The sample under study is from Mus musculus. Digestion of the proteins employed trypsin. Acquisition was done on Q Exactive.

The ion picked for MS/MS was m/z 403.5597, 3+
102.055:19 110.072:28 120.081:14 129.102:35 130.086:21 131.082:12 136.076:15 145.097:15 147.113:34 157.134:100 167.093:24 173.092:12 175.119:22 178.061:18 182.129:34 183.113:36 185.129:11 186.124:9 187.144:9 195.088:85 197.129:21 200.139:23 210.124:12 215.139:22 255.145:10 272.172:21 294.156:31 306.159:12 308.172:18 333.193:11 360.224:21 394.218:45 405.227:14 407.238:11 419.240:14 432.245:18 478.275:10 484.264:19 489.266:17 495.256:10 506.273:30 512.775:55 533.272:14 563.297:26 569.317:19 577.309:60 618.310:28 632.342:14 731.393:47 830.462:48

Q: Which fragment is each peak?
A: y1 +K = 147.113; y4 +GGV = 360.224; y5 +E = 489.266; y6 +E = 618.310; y7 +I = 731.393; y8 +V = 830.462; y9++ +H = 484.264; y10++ +G = 512.775; y11++ +I = 569.317; b2 +AI = 185.129; b5 +GHV = 478.275; y1-H2O = 129.102; y1-NH3 = 130.086; a2 = 157.134; int GHV = 294.156; int IGH = 308.172; int IGHV = 407.238; immonium E = 102.055; immonium H = 110.072

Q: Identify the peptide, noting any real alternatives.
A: AIGHVIEEGGVK
Assignment confidence: almost certain, 99%

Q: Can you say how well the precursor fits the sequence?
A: Theory gives m/z 403.5593; the error is then +1.0 ppm.